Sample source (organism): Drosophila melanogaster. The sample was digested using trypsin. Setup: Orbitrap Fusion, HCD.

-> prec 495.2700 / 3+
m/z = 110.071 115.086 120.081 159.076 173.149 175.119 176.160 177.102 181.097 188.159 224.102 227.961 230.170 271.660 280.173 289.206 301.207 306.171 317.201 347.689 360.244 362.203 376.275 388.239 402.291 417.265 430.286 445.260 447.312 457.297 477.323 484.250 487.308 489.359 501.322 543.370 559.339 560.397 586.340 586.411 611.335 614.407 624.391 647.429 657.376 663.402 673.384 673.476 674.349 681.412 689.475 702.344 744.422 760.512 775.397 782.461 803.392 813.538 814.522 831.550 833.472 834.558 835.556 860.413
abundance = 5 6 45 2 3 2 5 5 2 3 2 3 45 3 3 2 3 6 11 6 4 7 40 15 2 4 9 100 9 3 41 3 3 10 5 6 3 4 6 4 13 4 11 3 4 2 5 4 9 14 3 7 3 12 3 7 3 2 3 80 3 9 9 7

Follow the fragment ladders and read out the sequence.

Precursor m/z 495.2700 at 3+ works out to 1482.788 Da neutral mass.

y-ion ladder, read starting at the C-terminus, from H2O plus a proton (19.018):
y1 376.275: +357.257 = K(+229.16)
y2 477.323: +101.048 = T
y3 624.391: +147.068 = F
y4 681.412: +57.021 = G
y5 782.461: +101.049 = T
The gap from the last y ion to the whole peptide (MH+) is 701.33, which corresponds to an unassigned stretch

b ladder as read from the N-terminus, with a proton (1.007) as the base:
b1 317.201: +316.194 = S with the terminal +229.16
b2 388.239: +71.038 = A
b3 445.260: +57.021 = G
b5 702.344: +257.084 = a gap, perhaps C(+57.02) + P, or E + Q
b6 803.392: +101.048 = T
b7 860.413: +57.021 = G
(MH+ - H2O) less the final b ion: 605.37 = an unassigned stretch

Result: (tmt)-SAG[257.084]TGFTK(tmt), incomplete where a mass is shown.

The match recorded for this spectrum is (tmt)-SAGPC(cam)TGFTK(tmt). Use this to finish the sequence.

PC(cam) weighs 257.083, for the gap of 257.084.
Whole peptide: calculated 1482.791 Da, measured 1482.788.

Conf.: 99%
What each peak is: 120.08 (F immonium), 159.08 (internal TG), 230.17 (intact tag), 289.21 (a1), 317.20 (b1), 360.24 (a2), 376.28 (y1), 388.24 (b2), 417.27 (a3), 445.26 (b3), 477.32 (y2), 624.39 (y3), 663.40 (y4-18), 674.35 (a5), 681.41 (y4), 702.34 (b5), 775.40 (a6), 782.46 (y5), 803.39 (b6), 860.41 (b7)